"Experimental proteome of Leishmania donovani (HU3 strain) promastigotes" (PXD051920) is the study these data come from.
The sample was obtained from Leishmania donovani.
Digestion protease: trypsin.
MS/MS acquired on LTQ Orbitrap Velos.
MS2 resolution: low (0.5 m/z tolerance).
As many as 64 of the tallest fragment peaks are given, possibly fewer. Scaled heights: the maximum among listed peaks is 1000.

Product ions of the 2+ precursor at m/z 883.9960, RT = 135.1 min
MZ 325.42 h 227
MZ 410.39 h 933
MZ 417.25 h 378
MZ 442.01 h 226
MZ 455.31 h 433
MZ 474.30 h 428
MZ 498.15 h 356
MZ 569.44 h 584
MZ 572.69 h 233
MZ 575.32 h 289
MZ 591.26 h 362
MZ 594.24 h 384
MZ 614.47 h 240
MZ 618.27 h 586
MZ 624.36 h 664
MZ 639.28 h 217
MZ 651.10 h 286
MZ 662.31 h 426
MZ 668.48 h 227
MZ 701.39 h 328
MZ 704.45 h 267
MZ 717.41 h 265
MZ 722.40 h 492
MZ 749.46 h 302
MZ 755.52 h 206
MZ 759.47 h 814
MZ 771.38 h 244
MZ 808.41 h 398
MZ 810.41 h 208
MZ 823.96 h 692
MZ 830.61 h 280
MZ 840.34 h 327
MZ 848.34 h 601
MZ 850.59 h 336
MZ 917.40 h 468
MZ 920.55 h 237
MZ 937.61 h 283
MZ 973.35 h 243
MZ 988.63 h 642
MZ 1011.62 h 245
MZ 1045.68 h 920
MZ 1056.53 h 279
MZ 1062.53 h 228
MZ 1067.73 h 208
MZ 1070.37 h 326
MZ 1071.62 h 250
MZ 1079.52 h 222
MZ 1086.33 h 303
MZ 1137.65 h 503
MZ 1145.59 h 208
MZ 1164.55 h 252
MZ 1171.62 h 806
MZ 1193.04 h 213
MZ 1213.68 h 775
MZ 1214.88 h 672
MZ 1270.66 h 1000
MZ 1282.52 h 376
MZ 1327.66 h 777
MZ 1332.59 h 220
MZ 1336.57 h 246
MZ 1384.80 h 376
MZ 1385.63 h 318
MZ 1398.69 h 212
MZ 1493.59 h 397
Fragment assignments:
474.30 y4
575.32 y5
759.47 y7
830.61 y8
917.40 y9
988.63 y10
1045.68 y11
1213.68 y13
1270.66 y14
1327.66 y15
1384.80 y16
749.46 y17^2
722.40 b9
850.59 b11
937.61 b12
1079.52 b14
704.45 b9-H2O
1214.88 y13 iso1
1385.63 y16 iso1
Peptide matches:
#1 VAVIGGGPAGASAAITLADR (99%)
Mods: none; Elemental formula: C76H131N23O25; Precursor error: +5.0 ppm; Bond coverage: 13 of 19